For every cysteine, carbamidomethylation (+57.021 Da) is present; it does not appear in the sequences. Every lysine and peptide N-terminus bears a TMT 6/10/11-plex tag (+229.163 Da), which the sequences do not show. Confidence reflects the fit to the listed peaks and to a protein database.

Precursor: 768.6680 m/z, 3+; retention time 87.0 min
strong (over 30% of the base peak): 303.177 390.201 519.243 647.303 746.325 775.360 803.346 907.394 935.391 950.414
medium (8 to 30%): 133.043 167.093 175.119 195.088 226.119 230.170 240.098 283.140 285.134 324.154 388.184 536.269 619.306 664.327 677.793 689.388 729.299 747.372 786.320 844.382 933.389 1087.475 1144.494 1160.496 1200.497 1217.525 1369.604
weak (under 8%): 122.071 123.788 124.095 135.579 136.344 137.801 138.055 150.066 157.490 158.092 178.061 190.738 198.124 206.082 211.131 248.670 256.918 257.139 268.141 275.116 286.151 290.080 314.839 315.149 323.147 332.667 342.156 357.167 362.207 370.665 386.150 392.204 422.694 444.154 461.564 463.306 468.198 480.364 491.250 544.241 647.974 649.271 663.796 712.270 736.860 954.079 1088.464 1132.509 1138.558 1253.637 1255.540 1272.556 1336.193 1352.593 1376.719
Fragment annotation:
ion	m/z
imm. C(cam)	133.043
y1-NH3	158.092
GH-CO internal	167.093
y1	175.119
GH internal	195.088
PQ-CO internal	198.124
PQ internal	226.119
cleaved tag	230.170
HF-CO internal	257.139
PQG internal	283.140
HF internal	285.134
y2-NH3	286.151
CE internal	290.080
y2	303.177
QGH internal	323.147
GHF internal	342.156
a1	362.207
QCP internal	386.150
b1	390.201
PGCE internal	444.154
a2	491.250
b2	519.243
y9++	544.241
a3	619.306
b3	647.303
y5	649.271
b9++	677.793
y6-NH3	729.299
y6	746.325
b4	775.360
y7-NH3	786.320
y7	803.346
a5	907.394
y8-NH3	933.389
b5	935.391
y8	950.414
y9	1087.475
a7	1132.509
y10	1144.494
b7	1160.496
b8-NH3	1200.497
b8	1217.525
y11	1272.556
y12	1369.604
Best hit: CEQQCPQGHFGPGCEQR (0.99)
Formula: C90[13C]4H143N30[15N]O31S3
Monoisotopic mass: 2302.9833 Da
Precursor mass error: -0.5 ppm
Share of listed intensity explained: 80%
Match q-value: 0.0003
Source protein: Multiple epidermal growth factor-like domains protein 6 (MEGF6, O75095)
Organism: Homo sapiens
Order not fixed by the main ion series: G13-E15

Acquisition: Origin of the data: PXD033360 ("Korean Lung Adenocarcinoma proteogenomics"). Sample origin: Homo sapiens. Recorded for this sample: material: lung tissue; clinical group: never-smoker lung adenocarcinoma without EGFR or ALK alteration; extract: tryptic peptides, high-pH reversed-phase fraction, global proteome; fraction: 11. The peptides result from digestion with trypsin. Data were collected with HCD fragmentation on Q Exactive.